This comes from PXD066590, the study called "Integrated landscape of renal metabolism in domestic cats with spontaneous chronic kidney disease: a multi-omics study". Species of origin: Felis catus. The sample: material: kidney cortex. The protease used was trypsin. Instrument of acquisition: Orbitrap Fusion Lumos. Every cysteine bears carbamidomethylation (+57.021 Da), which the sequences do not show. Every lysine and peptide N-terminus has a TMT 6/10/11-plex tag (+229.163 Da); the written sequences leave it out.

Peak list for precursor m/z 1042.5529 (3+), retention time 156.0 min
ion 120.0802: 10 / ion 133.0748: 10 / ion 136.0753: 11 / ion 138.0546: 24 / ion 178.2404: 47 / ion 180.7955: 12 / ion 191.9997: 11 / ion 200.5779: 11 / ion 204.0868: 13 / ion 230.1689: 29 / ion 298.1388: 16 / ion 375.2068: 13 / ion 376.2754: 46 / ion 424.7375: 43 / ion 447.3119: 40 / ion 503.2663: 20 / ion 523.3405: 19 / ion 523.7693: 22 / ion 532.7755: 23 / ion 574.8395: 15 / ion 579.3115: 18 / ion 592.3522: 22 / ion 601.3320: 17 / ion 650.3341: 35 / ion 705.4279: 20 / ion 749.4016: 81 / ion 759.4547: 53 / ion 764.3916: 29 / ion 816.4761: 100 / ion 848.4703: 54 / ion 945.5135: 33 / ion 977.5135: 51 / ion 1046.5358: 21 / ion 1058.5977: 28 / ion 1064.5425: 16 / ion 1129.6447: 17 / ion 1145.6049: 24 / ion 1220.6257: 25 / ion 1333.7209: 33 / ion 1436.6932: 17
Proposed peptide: SADFVVESVGSEVGSLGFAIEGPSQAK
Match probability: 0.99
Lower-ranked matches: none found
Formula: C133[13C]8H223N31[15N]2O46; Error: +1.1 ppm; Share of listed intensity explained: 63%; Protein: Calponin-homology (CH) domain-containing protein (FLNB, A0ABI7YC43); Protein positions: 567-593; Organism: Felis catus; Residues the ladder does not order: S1-D3, V9-G10, S11-L16, G17-F18, P23-Q25
Annotation: 120.08 imm F; 230.17 tag ion; 376.28 y1; 447.31 y2; 503.27 b3; 650.33 b4; 749.40 b5; 759.45 y5; 816.48 y6; 848.47 b6; 945.51 y7; 977.51 b7; 1046.54 b8-H2O; 1058.60 y8; 1064.54 b8; 1129.64 y9; 1145.60 b9-H2O; 1220.63 b10; 1333.72 y11